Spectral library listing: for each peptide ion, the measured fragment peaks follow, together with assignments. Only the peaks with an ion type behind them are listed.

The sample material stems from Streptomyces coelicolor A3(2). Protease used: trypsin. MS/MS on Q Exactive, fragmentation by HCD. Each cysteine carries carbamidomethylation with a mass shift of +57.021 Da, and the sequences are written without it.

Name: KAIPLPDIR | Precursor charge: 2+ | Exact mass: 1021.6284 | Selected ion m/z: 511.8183
peak_mz|Abund|Ion
112.0860|6|imm. R-NH3
158.0902|6|y1-NH3
175.1177|42|y1
182.1272|9|b2-H2O
183.1118|19|b2-NH3
183.1479|10|int(IP-CO)
200.1369|6|b2
211.1423|16|int(IP)
213.0858|9|int(PD)
288.2005|100|y2
295.2108|7|b3-H2O
313.2195|6|b3
326.1677|4|int(LPD)
483.2532|16|y4-NH3
500.2825|9|y4
710.4130|54|y6
Estimated probability: 99%

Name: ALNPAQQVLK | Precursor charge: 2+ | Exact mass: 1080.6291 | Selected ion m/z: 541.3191
peak_mz|Abund|Ion
101.0706|13|imm. Q
129.1014|33|y1-H2O
130.0854|22|y1-NH3
147.1116|22|y1
157.1323|100|a2
185.1269|39|b2
260.1947|15|y2
283.1390|5|int(NPA)
297.1529|30|int(PAQ)
328.1581|7|int(AQQ)
356.1901|6|int(QQV)
359.2621|7|y3
392.2362|14|y7^2
425.2108|29|int(PAQQ)
470.2943|5|y4-NH3
487.3194|7|y4
524.2772|21|int(PAQQV)
598.3514|12|y5-NH3
615.3812|12|y5
637.3596|6|int(PAQQVL)
686.4127|17|y6
783.4658|50|y7
897.5101|11|y8
Estimated probability: 99%